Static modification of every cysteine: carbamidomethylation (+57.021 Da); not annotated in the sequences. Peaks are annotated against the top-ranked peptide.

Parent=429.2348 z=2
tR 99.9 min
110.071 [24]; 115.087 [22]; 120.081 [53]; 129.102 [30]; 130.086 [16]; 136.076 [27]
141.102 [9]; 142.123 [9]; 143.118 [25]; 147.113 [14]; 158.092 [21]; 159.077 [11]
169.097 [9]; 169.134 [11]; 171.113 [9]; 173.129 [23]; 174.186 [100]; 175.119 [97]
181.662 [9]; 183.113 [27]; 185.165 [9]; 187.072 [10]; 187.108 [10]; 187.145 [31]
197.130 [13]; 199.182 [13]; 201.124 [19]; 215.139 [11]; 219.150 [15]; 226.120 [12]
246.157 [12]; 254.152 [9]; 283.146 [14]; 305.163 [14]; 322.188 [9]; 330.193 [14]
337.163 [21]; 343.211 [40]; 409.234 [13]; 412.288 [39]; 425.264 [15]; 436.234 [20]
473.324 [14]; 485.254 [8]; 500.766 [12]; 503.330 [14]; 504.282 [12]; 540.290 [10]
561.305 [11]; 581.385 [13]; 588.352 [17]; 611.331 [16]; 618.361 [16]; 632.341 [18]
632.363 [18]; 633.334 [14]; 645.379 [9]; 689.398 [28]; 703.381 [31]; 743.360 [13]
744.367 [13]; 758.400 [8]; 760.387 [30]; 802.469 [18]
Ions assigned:
110.071 imm H
120.081 imm F
158.092 y1-NH3
175.119 y1
219.150 a2
425.264 y3
540.290 y4
611.331 y5
758.400 y6
Peptide call: VFADLHR (high)
Modifications: none
Matched intensity: 21%
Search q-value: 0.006
Protein: Probable reductase (Rv1869c, P95146)
Protein positions: 193-199
Order not shown by the fragments: L5-H6

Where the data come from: Sample origin: Mycobacterium tuberculosis H37Rv. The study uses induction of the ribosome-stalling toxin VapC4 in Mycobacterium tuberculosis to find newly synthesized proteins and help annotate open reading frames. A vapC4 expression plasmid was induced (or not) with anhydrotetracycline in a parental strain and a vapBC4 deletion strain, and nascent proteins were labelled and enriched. Proteins were cut into peptides with trypsin. Spectrometer: Orbitrap Eclipse.